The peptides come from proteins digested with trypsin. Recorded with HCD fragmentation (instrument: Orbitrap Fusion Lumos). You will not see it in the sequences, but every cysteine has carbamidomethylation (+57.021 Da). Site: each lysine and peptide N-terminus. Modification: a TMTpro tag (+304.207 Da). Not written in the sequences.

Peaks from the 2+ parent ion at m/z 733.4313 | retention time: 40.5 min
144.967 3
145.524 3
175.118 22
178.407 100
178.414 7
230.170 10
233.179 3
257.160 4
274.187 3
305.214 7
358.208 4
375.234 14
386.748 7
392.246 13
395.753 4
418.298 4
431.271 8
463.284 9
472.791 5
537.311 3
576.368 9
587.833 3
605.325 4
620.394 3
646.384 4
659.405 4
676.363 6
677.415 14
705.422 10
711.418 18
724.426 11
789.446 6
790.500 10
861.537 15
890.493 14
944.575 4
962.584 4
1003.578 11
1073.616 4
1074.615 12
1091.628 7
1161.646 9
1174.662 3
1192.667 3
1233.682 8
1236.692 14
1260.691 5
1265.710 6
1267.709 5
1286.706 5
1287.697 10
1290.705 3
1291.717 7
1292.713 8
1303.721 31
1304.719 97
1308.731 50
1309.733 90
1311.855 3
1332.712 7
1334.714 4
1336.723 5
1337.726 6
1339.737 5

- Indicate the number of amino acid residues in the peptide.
  11 amino acid residues.

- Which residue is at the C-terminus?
  Arginine, i.e. R.

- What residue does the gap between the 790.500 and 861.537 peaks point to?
  Gap 71.037: alanine (A), residue mass 71.037.

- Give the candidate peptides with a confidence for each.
  - SALTLATETVR [99%]

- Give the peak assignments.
  175.118: y1
257.160: y2-NH3
274.187: y2
305.214: cleaved tag
358.208: y3-NH3
375.234: y3
392.246: b1
463.284: b2
576.368: b3
605.325: y5
659.405: b4-H2O
676.363: y6
677.415: b4
724.426: parent-H2O 2+
789.446: y7
790.500: b5
861.537: b6
890.493: y8
944.575: b7-H2O
962.584: b7
1003.578: y9
1073.616: b8-H2O
1074.615: y10
1091.628: b8
1174.662: b9-H2O
1192.667: b9